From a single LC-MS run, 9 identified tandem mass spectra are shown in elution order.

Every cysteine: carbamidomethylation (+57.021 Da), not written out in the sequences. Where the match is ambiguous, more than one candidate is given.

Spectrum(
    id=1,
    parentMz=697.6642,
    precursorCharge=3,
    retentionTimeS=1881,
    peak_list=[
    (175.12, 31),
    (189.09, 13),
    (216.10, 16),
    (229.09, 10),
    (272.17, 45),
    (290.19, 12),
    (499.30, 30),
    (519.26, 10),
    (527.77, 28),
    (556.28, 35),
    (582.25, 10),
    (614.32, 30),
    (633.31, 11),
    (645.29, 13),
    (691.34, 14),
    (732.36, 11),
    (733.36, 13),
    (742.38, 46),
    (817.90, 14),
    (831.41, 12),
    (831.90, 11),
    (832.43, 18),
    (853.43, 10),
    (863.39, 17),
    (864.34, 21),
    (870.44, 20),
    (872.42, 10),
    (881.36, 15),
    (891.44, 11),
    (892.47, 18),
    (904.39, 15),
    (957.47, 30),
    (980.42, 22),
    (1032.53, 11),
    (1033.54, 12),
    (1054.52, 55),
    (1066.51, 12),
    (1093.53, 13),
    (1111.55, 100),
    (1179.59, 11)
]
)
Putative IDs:
1. TSTEYANNVGPSQQDNLPR - 99%
Observed mass: 2089.971 Da | Residues whose order the peaks leave open: T1-S2, T3-Y5, A6-N8, N16-L17
Marked peaks: 175.12 is y1+ | 189.09 is b2+ | 216.10 is int SQ | 229.09 is int NN | 272.17 is y2+ | 499.30 is y4+ | 519.26 is y9-NH3++ | 527.77 is y9++ | 556.28 is y10++ | 582.25 is b5+ | 614.32 is y5+ | 742.38 is y6+ | 853.43 is y7-NH3+ | 864.34 is b8-NH3+ | 870.44 is y7+ | 881.36 is b8+ | 957.47 is y8+ | 980.42 is b9+ | 1054.52 is y9+ | 1093.53 is y10-H2O+ | 1111.55 is y10+

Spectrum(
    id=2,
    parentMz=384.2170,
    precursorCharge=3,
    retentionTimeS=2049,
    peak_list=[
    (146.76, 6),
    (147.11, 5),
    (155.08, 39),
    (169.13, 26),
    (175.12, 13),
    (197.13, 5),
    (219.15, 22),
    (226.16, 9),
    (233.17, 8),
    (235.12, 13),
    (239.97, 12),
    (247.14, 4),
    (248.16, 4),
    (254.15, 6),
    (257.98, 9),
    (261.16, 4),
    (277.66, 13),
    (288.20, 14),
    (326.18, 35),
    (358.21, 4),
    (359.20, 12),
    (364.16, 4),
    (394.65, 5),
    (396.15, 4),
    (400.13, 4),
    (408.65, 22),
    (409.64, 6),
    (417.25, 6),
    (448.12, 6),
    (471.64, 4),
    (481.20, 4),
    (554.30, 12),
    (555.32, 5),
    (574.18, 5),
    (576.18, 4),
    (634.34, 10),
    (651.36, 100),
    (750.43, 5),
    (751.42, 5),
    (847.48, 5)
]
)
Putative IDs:
1. VFGPVPHELR - 99%
Observed mass: 1149.629 Da | Residues whose order the peaks leave open: V1-F2
Marked peaks: 155.08 is int GP | 169.13 is int PV-CO | 175.12 is y1+ | 197.13 is int PV | 219.15 is a2+ | 235.12 is int PH | 247.14 is b2+ | 254.15 is int GPV | 277.66 is y4++ | 288.20 is y2+ | 326.18 is y5++ | 364.16 is int PHE | 417.25 is y3+ | 554.30 is y4+ | 634.34 is y5-NH3+ | 651.36 is y5+ | 750.43 is y6+ | 847.48 is y7+

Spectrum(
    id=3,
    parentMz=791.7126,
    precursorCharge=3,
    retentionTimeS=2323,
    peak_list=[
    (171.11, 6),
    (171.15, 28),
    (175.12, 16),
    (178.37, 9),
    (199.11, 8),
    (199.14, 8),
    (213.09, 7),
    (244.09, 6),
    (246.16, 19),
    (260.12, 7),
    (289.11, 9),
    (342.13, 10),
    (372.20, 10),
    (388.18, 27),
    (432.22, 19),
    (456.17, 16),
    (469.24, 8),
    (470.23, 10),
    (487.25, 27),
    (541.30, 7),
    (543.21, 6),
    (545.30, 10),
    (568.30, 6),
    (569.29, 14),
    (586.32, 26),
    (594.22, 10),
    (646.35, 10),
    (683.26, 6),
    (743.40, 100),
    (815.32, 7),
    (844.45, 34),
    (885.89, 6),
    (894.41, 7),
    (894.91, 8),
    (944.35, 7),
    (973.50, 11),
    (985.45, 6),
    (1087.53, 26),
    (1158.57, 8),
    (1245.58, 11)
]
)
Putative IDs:
1. VVSSNVPDENSSANETPTLGEAR - 99%
Observed mass: 2372.116 Da | Residues whose order the peaks leave open: S3-N5, P7-S12, G20-E21
Marked peaks: 171.11 is int LG | 171.15 is a2+ | 175.12 is y1+ | 199.11 is int TP | 199.14 is b2+ | 213.09 is int PD | 244.09 is int EN | 246.16 is y2+ | 289.11 is int SSN | 342.13 is int PDE | 372.20 is y7++ | 388.18 is int VSSN | 432.22 is y4+ | 456.17 is int PDEN | 469.24 is b5-H2O+ | 470.23 is b5-NH3+ | 487.25 is b5+ | 543.21 is int PDENS | 545.30 is y5+ | 568.30 is b6-H2O+ | 569.29 is b6-NH3+ | 586.32 is b6+ | 646.35 is y6+ | 743.40 is y7+ | 844.45 is y8+ | 885.89 is y17-NH3++ | 894.41 is y17++ | 894.91 is y17++ iso1 | 973.50 is y9+ | 1087.53 is y10+ | 1158.57 is y11+

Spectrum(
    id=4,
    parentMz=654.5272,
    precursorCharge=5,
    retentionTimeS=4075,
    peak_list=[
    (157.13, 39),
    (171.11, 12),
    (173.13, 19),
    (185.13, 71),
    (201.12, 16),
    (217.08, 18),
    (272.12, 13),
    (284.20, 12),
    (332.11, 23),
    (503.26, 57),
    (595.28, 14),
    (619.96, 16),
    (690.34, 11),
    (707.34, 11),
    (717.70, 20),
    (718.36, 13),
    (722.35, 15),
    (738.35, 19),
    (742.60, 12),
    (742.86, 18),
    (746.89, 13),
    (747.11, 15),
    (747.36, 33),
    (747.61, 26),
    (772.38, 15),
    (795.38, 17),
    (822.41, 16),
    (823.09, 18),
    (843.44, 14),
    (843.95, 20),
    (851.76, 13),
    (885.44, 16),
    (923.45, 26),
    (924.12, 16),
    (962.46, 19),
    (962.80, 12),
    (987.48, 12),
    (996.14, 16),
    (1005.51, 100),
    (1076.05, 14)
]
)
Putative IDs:
1. LAVTDDTSSDLPHSTHVLSSTVPLGHSETHK - 90%
Observed mass: 3267.600 Da | Residues whose order the peaks leave open: L1-A2, T4-D6, S8-L11, P12-V17, S19-T21, P23-L24, H26-K31
Marked peaks: 157.13 is a2+ | 171.11 is int AV | 173.13 is int VT-CO | 185.13 is b2+ | 201.12 is int VT | 217.08 is int TD | 284.20 is b3+ | 332.11 is int TDD | 503.26 is y9++ | 690.34 is y13++ | 717.70 is y20+++ | 722.35 is b21+++ | 738.35 is y6+ | 746.89 is y14++ | 795.38 is y7+ | 851.76 is y24+++ | 885.44 is y25+++ | 987.48 is y9-H2O+ | 1005.51 is y9+ | 1076.05 is y20++

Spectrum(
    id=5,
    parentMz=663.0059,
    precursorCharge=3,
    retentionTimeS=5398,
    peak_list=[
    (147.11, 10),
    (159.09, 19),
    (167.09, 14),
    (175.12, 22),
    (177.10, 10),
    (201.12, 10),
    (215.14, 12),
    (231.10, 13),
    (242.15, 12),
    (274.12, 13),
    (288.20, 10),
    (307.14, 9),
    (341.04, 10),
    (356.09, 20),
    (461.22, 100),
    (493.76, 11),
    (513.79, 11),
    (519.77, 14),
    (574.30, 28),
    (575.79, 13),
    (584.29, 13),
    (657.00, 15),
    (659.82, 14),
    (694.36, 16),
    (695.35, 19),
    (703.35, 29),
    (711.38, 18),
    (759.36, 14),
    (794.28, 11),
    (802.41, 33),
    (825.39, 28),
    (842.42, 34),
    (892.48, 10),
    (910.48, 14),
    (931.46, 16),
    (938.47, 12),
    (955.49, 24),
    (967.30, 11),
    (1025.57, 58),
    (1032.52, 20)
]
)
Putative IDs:
1. QSIRPEMITEVELPGCK - 99%
Observed mass: 1985.996 Da | Residues whose order the peaks leave open: Q1-E6, P14-G15
Marked peaks: 147.11 is y1+ | 201.12 is int SI | 215.14 is int IT | 231.10 is int TE | 307.14 is y2+ | 461.22 is y4+ | 519.77 is b9-H2O++ | 574.30 is y5+ | 584.29 is b10-H2O++ | 657.00 is p-H2O+++ | 694.36 is b6-NH3+ | 703.35 is y6+ | 711.38 is b6+ | 802.41 is y7+ | 825.39 is b7-NH3+ | 842.42 is b7+ | 931.46 is y8+ | 938.47 is b8-NH3+ | 1032.52 is y9+

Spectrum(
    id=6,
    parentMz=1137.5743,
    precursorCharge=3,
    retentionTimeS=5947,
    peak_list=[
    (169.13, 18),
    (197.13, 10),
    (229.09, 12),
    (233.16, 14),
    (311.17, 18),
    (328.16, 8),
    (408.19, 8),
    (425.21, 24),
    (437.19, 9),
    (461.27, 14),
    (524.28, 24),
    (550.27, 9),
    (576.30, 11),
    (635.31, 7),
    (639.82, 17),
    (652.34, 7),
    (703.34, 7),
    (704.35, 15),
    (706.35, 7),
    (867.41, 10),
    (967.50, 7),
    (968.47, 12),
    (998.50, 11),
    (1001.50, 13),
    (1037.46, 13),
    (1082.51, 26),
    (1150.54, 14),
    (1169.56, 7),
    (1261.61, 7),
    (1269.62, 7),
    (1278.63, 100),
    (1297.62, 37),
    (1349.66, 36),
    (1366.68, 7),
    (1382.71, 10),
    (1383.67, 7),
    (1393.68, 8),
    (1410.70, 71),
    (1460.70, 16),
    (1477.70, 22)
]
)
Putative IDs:
1. FIDEGTVVHGNQIPVNNVQAPVNTYQDTAAAK - 90%
Observed mass: 3409.701 Da | Residues whose order the peaks leave open: F1-H9, G10-N11, P14-V18, P21-V22, T28-K32
Marked peaks: 169.13 is int PV-CO | 197.13 is int PV | 229.09 is int NN | 233.16 is a2+ | 311.17 is int PVN | 328.16 is int VNN | 425.21 is y8-H2O++ | 437.19 is int HGNQ | 461.27 is y5+ | 524.28 is int PVNNV | 576.30 is y6+ | 639.82 is y12++ | 652.34 is int PVNNVQ | 703.34 is int PVNTYQ | 704.35 is y7+ | 867.41 is y8+ | 967.50 is b18++ | 968.47 is y9+ | 998.50 is b9+ | 1082.51 is y10+ | 1169.56 is b11+ | 1261.61 is y12-NH3+ | 1269.62 is a12+ | 1278.63 is y12+ | 1297.62 is b12+ | 1349.66 is y13+ | 1382.71 is a13+ | 1393.68 is b13-NH3+ | 1410.70 is b13+ | 1460.70 is y14-NH3+ | 1477.70 is y14+

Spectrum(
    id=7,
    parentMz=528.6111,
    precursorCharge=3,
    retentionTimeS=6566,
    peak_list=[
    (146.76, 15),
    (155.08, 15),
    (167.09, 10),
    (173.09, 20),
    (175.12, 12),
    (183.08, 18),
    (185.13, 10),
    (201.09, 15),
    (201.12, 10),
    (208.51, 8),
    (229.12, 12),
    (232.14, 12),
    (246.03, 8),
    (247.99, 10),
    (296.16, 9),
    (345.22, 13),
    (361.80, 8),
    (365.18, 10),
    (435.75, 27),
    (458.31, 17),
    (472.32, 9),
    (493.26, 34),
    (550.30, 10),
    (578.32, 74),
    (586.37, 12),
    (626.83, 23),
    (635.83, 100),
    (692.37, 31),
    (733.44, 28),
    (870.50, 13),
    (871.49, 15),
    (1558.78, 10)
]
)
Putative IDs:
1. EALDGLDHFQILGR - 99%
Observed mass: 1582.811 Da | Residues whose order the peaks leave open: E1-A2, G5-L6
Marked peaks: 173.09 is a2+ | 175.12 is y1+ | 183.08 is b2-H2O+ | 185.13 is int AL | 201.09 is b2+ | 201.12 is int LD-CO | 229.12 is int LD | 232.14 is y2+ | 296.16 is b3-H2O+ | 345.22 is y3+ | 435.75 is y7++ | 458.31 is y4+ | 493.26 is y8++ | 578.32 is y10++ | 586.37 is y5+ | 626.83 is y11-H2O++ | 635.83 is y11++ | 692.37 is y12++ | 733.44 is y6+ | 870.50 is y7+

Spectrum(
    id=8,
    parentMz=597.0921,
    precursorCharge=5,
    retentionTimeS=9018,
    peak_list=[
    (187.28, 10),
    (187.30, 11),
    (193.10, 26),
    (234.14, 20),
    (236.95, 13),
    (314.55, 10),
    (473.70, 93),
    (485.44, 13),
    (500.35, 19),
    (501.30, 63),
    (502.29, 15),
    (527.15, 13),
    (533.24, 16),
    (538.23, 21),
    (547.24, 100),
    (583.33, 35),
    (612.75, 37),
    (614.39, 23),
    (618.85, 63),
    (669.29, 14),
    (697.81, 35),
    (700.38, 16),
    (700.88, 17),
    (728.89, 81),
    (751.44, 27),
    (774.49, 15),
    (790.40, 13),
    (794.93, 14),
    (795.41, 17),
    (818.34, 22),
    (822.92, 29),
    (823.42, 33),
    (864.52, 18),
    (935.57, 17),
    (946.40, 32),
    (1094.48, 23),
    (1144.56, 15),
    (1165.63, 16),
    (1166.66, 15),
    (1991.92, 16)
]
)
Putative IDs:
1. EHHDDLAQFMLGMGYATEALHLPGISK - 99%
Observed mass: 2980.424 Da | Residues whose order the peaks leave open: E1-A7, T17-E18, P23-I25, S26-K27
Marked peaks: 234.14 is y2+ | 473.70 is b8++ | 501.30 is y5+ | 538.23 is b9-H2O++ | 547.24 is b9++ | 583.33 is y11++ | 612.75 is b10++ | 614.39 is y6+ | 618.85 is y12++ | 669.29 is b11++ | 697.81 is b12++ | 700.38 is y13++ | 700.88 is y13++ iso1 | 728.89 is y14++ | 751.44 is y7+ | 818.34 is b7+ | 822.92 is y16++ | 823.42 is y16++ iso1 | 864.52 is y8+ | 935.57 is y9+ | 946.40 is b8+ | 1165.63 is y11+

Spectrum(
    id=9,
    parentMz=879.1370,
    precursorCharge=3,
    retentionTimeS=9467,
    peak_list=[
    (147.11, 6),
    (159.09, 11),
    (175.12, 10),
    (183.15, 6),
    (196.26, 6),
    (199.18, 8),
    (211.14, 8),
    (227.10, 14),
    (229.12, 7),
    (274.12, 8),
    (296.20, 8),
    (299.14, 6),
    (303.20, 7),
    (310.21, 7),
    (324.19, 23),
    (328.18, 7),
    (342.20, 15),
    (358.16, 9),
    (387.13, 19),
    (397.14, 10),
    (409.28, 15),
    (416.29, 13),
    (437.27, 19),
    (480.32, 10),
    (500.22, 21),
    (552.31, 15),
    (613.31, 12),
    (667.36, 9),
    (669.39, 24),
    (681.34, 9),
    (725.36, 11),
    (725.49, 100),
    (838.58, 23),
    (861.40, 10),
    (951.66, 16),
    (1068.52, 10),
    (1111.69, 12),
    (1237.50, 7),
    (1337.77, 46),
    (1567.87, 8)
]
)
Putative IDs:
1. (pyro)-QVLIDESTQATEPECLIPLVLGVK - 99%
Observed mass: 2634.389 Da | Residues whose order the peaks leave open: Q1-L3, D5-E6, S7-A10, T11-E12, P13-E14, P18-V20, G22-V23
Marked peaks: 147.11 is y1+ | 183.15 is int IP-CO | 211.14 is int IP | 227.10 is int EP | 229.12 is int ID | 274.12 is int CL | 296.20 is a3+ | 303.20 is y3+ | 310.21 is int PLV | 324.19 is b3+ | 342.20 is int LID | 358.16 is int IDE | 387.13 is int PEC | 409.28 is a4+ | 416.29 is y4+ | 437.27 is b4+ | 480.32 is int PLVLG | 500.22 is int PECL | 669.39 is y12++ | 681.34 is b6+ | 725.49 is y7+ | 838.58 is y8+ | 951.66 is y9+ | 1068.52 is b10+ | 1111.69 is y10+ | 1337.77 is y12+ | 1567.87 is y14+

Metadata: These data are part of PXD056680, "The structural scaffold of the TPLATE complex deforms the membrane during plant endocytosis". The sample material stems from Arabidopsis thaliana. Proteolysis was carried out with trypsin.